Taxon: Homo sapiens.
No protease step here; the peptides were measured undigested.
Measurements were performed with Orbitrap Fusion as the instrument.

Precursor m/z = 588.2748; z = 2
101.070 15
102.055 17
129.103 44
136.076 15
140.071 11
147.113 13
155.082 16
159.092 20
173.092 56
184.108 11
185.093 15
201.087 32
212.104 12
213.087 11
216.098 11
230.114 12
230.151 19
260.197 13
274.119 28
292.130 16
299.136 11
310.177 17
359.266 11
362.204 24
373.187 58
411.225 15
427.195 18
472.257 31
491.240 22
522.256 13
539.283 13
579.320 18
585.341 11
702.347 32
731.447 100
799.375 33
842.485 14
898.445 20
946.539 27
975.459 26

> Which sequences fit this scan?
1. AESWYQTKY	firm

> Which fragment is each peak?
310.177: y2 | 411.225: y3 | 539.283: y4 | 702.347: y5 | 975.459: y7 | 201.087: b2 | 522.256: y4-NH3 | 173.092: a2 | 101.070: Q immonium | 102.055: E immonium | 136.076: Y immonium | 159.092: W immonium

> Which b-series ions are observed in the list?
b2.